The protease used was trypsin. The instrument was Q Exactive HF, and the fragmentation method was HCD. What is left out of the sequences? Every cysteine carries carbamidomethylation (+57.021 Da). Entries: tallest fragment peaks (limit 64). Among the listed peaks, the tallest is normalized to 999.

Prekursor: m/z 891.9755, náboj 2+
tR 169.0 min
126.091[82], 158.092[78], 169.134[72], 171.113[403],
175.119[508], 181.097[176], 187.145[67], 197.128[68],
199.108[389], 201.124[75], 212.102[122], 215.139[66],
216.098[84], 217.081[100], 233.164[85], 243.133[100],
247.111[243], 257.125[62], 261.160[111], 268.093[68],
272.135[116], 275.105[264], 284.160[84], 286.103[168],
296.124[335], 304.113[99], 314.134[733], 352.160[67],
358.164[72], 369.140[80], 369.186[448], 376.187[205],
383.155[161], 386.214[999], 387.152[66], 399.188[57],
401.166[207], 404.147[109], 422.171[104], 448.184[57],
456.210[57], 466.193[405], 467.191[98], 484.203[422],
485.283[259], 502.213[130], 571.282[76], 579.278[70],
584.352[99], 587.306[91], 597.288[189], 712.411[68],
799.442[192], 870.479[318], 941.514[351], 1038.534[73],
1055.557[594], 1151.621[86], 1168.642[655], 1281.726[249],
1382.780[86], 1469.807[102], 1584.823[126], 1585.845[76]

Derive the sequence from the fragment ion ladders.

Converting the precursor at m/z 891.9755 (2+) to neutral mass gives 1781.936 Da.

Series: y; read from: C-terminus; start: water plus a proton (19.018):
y1 175.119: +156.101 = R
y3 386.214: +211.095 = a gap that may be N + P (this step gives no order)
y4 485.283: +99.069 = V
y5 584.352: +99.069 = V
y6 712.411: +128.059 = Q
y7 799.442: +87.031 = S
y8 870.479: +71.037 = A
y9 941.514: +71.035 = A
y10 1055.557: +114.043 = N
y11 1168.642: +113.085 = L/I
y12 1281.726: +113.084 = L/I
y13 1382.780: +101.054 = T
y14 1469.807: +87.027 = S
y15 1584.823: +115.016 = D
Spacing between the final y ion and MH+: 198.12 = perhaps V + V

b-ion series, N-terminus onward, starting at 1.007 (a proton):
b2 199.108: +198.101 = a gap that may be P + T (this step gives no order)
b3 314.134: +115.026 = D
b4 401.166: +87.032 = S
b5 502.213: +101.047 = T

These singly charged ions give only part of the sequence: (198.101 Da)DSTLLNAASQVV(211.095 Da)R. Read L as L or I.

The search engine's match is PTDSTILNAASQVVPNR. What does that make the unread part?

- PT: calculated 198.100, observed 198.101
- PN: calculated 211.096, observed 211.095
Whole peptide: calculated 1781.927 Da, measured 1781.936.

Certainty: 99%
Ions assigned: y1-NH3 at 158.092, internal VP-CO at 169.134, a2 at 171.113, y1 at 175.119, b2-H2O at 181.097, internal TI-CO at 187.145, internal VP at 197.128, b2 at 199.108, internal PN at 212.102, internal TI at 215.139, internal SQ at 216.098, internal TD at 217.081, internal NAA at 257.125, y2-NH3 at 272.135, internal TDS-H2O at 286.103, b3-H2O at 296.124, internal TDS at 304.113, b3 at 314.134, y3-NH3 at 369.186, b4-H2O at 383.155, y3 at 386.214, b4 at 401.166, b5-H2O at 484.203, y4 at 485.283, b5 at 502.213, y5 at 584.352, b6-H2O at 597.288, y6 at 712.411, y7 at 799.442, y8 at 870.479, y9 at 941.514, y10-NH3 at 1038.534, y10 at 1055.557, y11-NH3 at 1151.621, y11 at 1168.642, y12 at 1281.726, y13 at 1382.780, y14 at 1469.807, y15 at 1584.823